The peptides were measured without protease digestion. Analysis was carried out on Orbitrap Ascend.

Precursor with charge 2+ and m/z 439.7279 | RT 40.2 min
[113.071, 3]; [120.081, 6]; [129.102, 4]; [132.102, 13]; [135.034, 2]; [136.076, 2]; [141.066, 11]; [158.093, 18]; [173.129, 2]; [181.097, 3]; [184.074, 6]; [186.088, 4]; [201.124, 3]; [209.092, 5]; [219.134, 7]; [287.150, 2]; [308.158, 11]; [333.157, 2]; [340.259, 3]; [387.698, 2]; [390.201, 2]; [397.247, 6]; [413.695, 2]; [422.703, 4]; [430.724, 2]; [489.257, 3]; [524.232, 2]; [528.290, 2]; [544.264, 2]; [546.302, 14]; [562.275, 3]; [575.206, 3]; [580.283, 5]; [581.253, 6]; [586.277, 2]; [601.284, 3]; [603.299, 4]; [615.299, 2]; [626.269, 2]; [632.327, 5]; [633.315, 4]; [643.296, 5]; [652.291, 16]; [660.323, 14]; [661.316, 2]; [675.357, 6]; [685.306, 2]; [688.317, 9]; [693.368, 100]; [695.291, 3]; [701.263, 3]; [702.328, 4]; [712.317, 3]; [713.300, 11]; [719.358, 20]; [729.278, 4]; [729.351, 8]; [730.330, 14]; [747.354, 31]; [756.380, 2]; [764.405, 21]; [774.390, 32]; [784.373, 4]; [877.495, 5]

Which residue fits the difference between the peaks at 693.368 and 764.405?
Gap: 71.037 | Match: alanine (A) | Residue mass: 71.037

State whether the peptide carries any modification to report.
The answer is no.

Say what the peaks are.
imm. F (120.08), y1 (132.10), a2 (158.09), b2 (186.09), y2-H2O (201.12), y2 (219.13), b3 (333.16), y5 (390.20), precursor-H2O++ (430.72), b4 (489.26), y6-H2O (528.29), y6 (546.30), b6-NH3 (586.28), b6 (603.30), a7 (632.33), b7-NH3 (643.30), b7 (660.32), y7-H2O (675.36), y7 (693.37), a8 (719.36), b8-NH3 (730.33), b8 (747.35), y8 (764.41)

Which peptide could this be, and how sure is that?
NAFRGGGSL - confident, 99%

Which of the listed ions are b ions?
b2, b3, b4, b6, b7 and b8.

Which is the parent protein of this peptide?
UDP-glucose 4-epimerase (GALE, Q14376), residues 37 to 45.

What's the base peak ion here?
Identity of m/z 693.368: y7 - the last 7 residues (FRGGGSL), charge 1+.

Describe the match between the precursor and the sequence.
m/z calculated: 439.7276. Resulting error: +0.7 ppm.